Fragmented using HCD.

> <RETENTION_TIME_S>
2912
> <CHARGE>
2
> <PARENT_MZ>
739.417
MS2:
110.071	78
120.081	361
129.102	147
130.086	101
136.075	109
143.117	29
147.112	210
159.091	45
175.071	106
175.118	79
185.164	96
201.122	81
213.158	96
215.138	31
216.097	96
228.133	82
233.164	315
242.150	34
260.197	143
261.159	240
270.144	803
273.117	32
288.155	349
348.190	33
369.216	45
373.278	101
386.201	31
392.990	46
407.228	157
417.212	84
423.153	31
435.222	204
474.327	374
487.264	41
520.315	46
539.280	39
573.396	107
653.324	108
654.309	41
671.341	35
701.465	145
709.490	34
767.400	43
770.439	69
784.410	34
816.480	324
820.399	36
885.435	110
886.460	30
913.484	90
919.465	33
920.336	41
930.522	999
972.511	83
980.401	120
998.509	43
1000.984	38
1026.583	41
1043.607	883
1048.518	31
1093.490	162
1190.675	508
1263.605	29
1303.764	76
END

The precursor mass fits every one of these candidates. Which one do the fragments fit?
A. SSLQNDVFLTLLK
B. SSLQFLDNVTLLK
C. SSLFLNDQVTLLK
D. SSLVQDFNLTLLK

C
The matched b and y ions number 8 for A, 9 for B, 13 for C and 9 for D.

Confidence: 0.99
Fragment annotation:
ion	m/z
y1	147.112
y2	260.197
y3	373.278
y4	474.327
y5	573.396
y7	816.480
y8	930.522
y9	1043.607
y10	1190.675
y11	1303.764
b2	175.071
b3	288.155
b4	435.222
y1-H2O	129.102
y1-NH3	130.086
y9-NH3	1026.583
b3-H2O	270.144
b4-H2O	417.212
a4	407.228
internal SL	201.122
internal TL	215.138
internal LN	228.133
internal LF-CO	233.164
internal LF	261.159
internal SLF	348.190
immonium F	120.081